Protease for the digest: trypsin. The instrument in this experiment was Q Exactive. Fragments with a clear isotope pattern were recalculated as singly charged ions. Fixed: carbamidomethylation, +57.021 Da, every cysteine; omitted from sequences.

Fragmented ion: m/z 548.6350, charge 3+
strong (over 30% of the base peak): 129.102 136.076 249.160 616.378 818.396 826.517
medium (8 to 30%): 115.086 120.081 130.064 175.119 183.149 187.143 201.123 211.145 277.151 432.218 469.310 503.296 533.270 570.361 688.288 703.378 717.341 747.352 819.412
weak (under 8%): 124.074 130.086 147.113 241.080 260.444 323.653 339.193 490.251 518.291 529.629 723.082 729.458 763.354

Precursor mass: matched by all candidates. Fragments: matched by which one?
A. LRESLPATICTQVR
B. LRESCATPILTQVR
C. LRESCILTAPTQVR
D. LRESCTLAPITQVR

B
b and y ions matched in the spectrum: 2 for A, 8 for B, 3 for C and 5 for D.

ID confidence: confident
Peak assignments: 175.119 = y1, 323.653 = b5++, 503.296 = y4, 616.378 = y5, 717.341 = b6, 729.458 = y6, 818.396 = b7, 826.517 = y7